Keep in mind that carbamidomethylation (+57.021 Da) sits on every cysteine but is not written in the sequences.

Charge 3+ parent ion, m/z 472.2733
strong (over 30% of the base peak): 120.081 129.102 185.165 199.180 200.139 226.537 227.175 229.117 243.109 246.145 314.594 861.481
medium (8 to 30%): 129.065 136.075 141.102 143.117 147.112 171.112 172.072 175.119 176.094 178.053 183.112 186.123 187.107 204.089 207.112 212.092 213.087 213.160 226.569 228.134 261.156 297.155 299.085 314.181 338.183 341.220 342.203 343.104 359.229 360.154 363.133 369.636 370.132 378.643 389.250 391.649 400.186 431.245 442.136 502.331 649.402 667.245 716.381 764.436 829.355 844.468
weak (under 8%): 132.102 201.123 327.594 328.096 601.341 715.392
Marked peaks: 120.081 -> immonium F, 129.102 -> y1-H2O, 147.112 -> y1, 185.165 -> a2, 213.160 -> b2, 228.134 -> internal VAG, 243.109 -> internal AGN, 261.156 -> y2, 341.220 -> b4, 360.154 -> internal PDF, 389.250 -> y3, 431.245 -> y7^2+, 502.331 -> y4, 649.402 -> y5, 764.436 -> y6, 861.481 -> y7
Candidate: IVAGNVPDFLKNK - very strong, 99%
Modified residues: none; Chemical formula: C65H107N17O18; Precursor error: +0.1 ppm; Share of listed intensity explained: 37%; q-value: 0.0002; Precursor neutral mass: 1413.798 Da; Residues the ladder does not order: I1-V2, A3-G4, N5-V6

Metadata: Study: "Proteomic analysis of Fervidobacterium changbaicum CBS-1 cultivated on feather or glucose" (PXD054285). The sample was obtained from Fervidobacterium changbaicum. Experimental condition: strain: CBS-1; genome: CP026721. Digestion: trypsin. The instrument was Orbitrap Exploris 480.